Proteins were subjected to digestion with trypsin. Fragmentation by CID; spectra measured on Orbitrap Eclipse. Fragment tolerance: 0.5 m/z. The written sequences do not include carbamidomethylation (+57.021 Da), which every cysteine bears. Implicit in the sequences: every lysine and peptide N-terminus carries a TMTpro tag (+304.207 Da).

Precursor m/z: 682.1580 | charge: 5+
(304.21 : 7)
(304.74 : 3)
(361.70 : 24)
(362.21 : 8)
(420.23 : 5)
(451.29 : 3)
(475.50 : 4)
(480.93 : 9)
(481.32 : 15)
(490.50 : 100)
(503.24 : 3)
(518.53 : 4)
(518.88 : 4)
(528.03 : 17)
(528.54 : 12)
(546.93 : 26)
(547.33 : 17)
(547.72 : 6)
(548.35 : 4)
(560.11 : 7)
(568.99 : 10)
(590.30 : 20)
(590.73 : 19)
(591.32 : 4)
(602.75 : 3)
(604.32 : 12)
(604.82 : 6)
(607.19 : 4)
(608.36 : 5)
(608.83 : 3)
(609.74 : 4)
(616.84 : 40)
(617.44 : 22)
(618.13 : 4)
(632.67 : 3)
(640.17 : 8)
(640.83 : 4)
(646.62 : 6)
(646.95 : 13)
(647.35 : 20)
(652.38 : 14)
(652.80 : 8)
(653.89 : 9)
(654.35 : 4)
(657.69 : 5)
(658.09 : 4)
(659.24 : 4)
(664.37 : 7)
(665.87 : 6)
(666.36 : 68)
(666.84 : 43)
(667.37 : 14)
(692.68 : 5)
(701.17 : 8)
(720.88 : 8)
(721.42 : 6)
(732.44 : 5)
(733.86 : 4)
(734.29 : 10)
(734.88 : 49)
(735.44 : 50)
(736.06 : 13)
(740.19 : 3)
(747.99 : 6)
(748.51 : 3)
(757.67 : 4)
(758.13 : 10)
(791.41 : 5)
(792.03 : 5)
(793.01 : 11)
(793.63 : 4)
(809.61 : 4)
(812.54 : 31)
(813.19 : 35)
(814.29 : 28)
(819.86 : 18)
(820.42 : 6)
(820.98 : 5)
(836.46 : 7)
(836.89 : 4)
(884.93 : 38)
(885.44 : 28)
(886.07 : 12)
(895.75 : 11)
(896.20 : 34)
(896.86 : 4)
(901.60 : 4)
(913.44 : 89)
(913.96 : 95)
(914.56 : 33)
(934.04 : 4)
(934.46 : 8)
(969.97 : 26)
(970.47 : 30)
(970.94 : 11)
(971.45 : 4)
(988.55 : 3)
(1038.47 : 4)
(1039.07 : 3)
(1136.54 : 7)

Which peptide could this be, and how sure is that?
  DRELGENNVHIGPSDYVAWLDDRK	0.99

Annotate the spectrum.
451.29 [y1]; 361.70 [y3^2+]; 568.99 [y6^2+]; 604.32 [y7^2+]; 653.89 [y8^2+]; 793.01 [y10^2+]; 884.93 [y12^2+]; 913.96 [y13^2+]; 970.47 [y14^2+]; 420.23 [b1]; 616.84 [b8^2+]; 666.36 [b9^2+]; 734.88 [b10^2+]; 734.29 [b17^3+]; 896.20 [b21^3+]; 934.46 [b22^3+]; 590.30 [y2-NH3 or y12^3+]; 819.86 [b12^2+ or b19^3+]

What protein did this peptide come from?
Inositol-1-phosphate synthase (KY5_4044, A0A291QBR0), residues 250 to 273.